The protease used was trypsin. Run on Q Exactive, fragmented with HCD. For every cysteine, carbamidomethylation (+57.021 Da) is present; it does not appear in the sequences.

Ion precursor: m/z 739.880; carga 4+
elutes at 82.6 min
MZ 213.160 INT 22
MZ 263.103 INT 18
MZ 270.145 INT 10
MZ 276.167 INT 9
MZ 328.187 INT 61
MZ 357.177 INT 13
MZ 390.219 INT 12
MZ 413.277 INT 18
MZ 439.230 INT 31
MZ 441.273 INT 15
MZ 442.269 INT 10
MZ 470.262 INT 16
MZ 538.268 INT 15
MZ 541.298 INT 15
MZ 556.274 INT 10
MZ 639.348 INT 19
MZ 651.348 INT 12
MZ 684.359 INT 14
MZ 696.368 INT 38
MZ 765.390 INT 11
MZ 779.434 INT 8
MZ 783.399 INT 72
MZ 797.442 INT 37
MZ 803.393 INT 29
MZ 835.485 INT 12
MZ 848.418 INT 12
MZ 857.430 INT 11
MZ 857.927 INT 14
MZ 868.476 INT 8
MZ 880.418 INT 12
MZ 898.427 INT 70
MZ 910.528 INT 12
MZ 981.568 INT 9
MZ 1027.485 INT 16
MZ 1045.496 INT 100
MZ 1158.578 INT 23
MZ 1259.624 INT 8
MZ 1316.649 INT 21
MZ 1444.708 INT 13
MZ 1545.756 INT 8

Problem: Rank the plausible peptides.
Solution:
- IVDIPTSALAFDPATGAGTIFDSGTVYTR (prob. 99%)

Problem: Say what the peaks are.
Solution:
mz,ion
213.160,b2
263.103,int. FD
270.145,int. PAT
276.167,y2
328.187,b3
357.177,int. PTSA
413.277,a4
439.230,y3
441.273,b4
470.262,int. PTSAL
541.298,int. PTSALA
639.348,y5
696.368,y6
765.390,y7-18
779.434,b8-18
783.399,y7
797.442,b8
848.418,y17-18(2+)
857.430,y17(2+)
857.927,y17(2+) isotope
880.418,y8-18
898.427,y8
910.528,b9
981.568,b10
1027.485,y9-18
1045.496,y9
1158.578,y10
1259.624,y11
1316.649,y12
1444.708,y14
1545.756,y15

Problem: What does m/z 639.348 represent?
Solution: The m/z 639.348 peak is y5, meaning the last 5 residues (TVYTR), charge 1+.

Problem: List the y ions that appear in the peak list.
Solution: y2, y3, y5, y6, y7, y8, y9, y10, y11, y12, y14, y15 and y17.

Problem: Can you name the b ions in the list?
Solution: b2, b3, b4, b8, b9 and b10.